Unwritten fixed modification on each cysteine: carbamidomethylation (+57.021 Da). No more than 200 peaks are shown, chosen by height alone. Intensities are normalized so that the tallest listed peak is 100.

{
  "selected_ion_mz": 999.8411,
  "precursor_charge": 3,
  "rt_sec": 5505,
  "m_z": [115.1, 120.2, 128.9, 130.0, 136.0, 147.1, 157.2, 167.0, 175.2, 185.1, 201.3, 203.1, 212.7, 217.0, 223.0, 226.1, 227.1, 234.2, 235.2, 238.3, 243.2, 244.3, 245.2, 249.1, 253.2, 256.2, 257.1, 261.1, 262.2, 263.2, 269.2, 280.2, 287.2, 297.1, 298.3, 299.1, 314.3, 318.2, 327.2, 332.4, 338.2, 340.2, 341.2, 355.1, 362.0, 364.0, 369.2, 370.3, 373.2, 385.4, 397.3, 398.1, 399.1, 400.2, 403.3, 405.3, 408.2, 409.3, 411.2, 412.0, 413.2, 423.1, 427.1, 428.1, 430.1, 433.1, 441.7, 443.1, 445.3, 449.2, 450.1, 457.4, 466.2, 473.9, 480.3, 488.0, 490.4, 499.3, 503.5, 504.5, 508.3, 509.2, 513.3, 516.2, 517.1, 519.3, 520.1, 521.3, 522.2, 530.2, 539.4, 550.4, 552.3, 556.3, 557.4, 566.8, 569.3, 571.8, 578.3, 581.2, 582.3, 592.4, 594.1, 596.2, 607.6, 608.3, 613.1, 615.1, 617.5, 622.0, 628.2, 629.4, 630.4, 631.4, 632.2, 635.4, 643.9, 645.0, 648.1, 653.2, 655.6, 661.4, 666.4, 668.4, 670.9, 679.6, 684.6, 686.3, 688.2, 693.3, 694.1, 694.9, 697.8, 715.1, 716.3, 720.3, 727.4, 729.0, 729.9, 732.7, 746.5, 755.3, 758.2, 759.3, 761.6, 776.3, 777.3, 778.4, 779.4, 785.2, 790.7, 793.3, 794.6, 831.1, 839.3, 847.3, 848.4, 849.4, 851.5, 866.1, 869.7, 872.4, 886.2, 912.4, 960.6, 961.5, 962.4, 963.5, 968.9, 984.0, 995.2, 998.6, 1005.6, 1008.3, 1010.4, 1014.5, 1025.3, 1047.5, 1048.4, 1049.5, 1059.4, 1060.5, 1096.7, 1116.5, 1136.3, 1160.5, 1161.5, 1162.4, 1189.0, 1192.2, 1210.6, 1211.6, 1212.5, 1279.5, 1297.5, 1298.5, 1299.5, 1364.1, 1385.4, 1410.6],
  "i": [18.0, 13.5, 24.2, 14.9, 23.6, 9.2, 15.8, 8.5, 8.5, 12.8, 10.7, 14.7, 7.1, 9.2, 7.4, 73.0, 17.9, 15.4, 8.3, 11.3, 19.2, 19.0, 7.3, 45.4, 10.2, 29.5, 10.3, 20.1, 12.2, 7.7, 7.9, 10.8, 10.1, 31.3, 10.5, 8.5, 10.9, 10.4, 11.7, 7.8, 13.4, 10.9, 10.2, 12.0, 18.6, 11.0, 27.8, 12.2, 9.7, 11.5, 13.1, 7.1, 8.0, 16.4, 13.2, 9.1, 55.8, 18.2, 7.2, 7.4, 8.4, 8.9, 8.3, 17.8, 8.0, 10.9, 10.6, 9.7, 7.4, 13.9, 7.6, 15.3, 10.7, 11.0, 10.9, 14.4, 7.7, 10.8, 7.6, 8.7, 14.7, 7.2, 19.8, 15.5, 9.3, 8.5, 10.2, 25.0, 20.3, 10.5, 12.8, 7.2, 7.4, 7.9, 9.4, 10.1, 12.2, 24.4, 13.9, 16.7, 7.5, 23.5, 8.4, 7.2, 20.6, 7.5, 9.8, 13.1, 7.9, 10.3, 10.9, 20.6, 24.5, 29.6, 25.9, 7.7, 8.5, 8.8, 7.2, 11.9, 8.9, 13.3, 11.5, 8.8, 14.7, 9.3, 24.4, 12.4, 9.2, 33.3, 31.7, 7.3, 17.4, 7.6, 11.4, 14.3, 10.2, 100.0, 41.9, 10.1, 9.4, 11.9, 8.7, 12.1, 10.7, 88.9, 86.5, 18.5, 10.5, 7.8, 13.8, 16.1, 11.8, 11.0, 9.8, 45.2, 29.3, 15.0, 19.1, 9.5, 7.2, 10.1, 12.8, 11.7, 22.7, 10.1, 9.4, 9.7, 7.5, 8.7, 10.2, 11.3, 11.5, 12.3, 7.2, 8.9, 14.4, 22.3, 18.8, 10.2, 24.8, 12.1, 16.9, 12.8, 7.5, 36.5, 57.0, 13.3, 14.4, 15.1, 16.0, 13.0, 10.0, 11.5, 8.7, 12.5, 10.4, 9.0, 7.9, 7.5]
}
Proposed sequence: M[+15.9949]TLLRPESDTPQAMLSYSLAPSALFNK
How sure: very strong, 99%
Elemental formula: C132H213N33O42S2
Precursor mass error: +0.9 ppm
Intensity explained: 25%
Protein: Uncharacterized protein (SPN3US_0099, G5DEJ2)
Protein positions: 171-197
Assignments:
136.0,imm Y
147.1,y(1)
249.1,b(2)
261.1,y(2)
297.1,y(5)(2+)
408.2,y(3)
409.3,y(3) isotope
521.3,y(4)
631.4,b(5)
693.3,b(12)(2+)
729.0,b(13)(2+)
759.3,y(7)-NH3
776.3,y(7)
847.3,y(8)
848.4,y(8) isotope
960.6,y(9)
961.5,y(9) isotope
1010.4,b(18)-H2O(2+)
1047.5,y(10)
1048.4,y(10) isotope
1059.4,b(9)
1060.5,b(9) isotope
1160.5,b(10)
1210.6,y(11)
1211.6,y(11) isotope
1410.6,y(13)

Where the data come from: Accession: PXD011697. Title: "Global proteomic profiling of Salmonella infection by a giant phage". Taxonomy: Salmonella phage SPN3US. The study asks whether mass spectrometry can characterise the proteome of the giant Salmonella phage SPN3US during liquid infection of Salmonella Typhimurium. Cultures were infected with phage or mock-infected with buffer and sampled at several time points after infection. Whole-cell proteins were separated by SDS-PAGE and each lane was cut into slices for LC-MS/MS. Sample conditions: material: cells; medium: M9CA medium with glucose. Protein cleavage by trypsin. What were the spectra measured on? Orbitrap Fusion Lumos. The fragment scans are low resolution (about ±0.5 m/z).